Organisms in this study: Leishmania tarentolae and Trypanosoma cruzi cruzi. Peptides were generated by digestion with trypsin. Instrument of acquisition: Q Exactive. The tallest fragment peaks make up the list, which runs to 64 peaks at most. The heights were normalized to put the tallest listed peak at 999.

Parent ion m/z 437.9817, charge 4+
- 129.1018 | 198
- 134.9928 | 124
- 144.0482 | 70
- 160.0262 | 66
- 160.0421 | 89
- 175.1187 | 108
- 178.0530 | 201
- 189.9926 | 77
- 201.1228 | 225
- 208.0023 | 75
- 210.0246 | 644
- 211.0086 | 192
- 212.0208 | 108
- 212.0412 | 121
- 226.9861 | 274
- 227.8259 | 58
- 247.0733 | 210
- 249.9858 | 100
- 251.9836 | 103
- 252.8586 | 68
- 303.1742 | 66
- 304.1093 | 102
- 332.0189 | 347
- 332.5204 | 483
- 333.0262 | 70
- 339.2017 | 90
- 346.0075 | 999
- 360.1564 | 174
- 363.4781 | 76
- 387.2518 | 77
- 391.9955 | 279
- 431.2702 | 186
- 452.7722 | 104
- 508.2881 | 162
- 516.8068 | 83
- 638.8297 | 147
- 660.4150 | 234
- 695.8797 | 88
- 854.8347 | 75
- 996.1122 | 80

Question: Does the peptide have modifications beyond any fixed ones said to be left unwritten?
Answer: Nope.

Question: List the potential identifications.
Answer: MDLIDEQMLTKKQR, 0.99

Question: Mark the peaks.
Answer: 175.1187 (y1), 247.0733 (b2), 303.1742 (y2), 360.1564 (b3), 387.2518 (y6 2+), 431.2702 (y3), 452.7722 (y7 2+), 508.2881 (y8-NH3 2+), 516.8068 (y8 2+), 638.8297 (y10 2+), 660.4150 (y5)

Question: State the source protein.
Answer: Uncharacterized protein (C4B63_42g44, A0A2V2V5K4, Trypanosoma cruzi), residues 148 to 161; the same sequence is also encoded elsewhere (other genes: 2).

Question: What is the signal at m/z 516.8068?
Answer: m/z 516.8068 corresponds to y8 2+, i.e. the last 8 residues (QMLTKKQR), charge 2+.

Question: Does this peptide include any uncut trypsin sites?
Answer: No cut occurred after K11 and K12, so the count is 2.